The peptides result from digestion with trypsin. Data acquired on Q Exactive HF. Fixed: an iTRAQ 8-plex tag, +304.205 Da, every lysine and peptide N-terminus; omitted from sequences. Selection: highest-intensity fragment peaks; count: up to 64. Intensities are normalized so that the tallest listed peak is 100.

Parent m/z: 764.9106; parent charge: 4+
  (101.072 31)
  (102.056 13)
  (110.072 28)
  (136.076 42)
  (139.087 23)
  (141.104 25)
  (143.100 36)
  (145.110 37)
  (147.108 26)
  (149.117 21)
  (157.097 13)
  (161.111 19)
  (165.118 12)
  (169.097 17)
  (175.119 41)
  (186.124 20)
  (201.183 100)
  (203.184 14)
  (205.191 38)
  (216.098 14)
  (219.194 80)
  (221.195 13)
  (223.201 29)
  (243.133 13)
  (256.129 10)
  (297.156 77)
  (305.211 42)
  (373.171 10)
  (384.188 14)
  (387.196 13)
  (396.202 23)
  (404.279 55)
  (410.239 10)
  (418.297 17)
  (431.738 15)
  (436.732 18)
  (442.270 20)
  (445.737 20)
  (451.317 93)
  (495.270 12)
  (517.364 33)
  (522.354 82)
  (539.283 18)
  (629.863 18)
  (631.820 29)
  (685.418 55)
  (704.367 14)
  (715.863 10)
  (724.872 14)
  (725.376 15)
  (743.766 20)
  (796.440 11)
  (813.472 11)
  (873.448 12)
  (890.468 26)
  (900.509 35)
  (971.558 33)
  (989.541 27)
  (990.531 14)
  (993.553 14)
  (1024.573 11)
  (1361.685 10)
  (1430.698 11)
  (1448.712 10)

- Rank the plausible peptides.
  HFDSVVGTDVSPAQLEVASQYAK
Est. probability: 99%
Alternative assignments: nothing close

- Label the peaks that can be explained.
  y1+ 451.317
y2+ 522.354
int PAQ 297.156
y3+ 685.418
immonium Y 136.076
intact tag 305.211
y5+ 900.509
immonium Q 101.072
b9++ 631.820
immonium H 110.072
b6+ 989.541
b5+ 890.468
b4++ 396.202
b5++ 445.737
b1+ 442.270
int PAQLE 539.283
b5-H2O++ 436.732
b11++ isotope 725.376
b3+ 704.367
b11++ 724.872
int SPAQ 384.188
immonium E 102.056
b4-H2O++ 387.196
b6++ 495.270
y4+ 813.472
y4-NH3+ 796.440
b10+ 1361.685
int VGTD 373.171
int SPA 256.129
int PAQL 410.239
b11-H2O++ 715.863

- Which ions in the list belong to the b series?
  b1, b3, b4, b5, b6, b9, b10 and b11.

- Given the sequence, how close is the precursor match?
  The m/z calculates to 764.9092, so the error is +1.9 ppm.

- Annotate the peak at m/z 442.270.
  The identity of the m/z 442.270 peak is b1+: the first residue (H), charge 1+.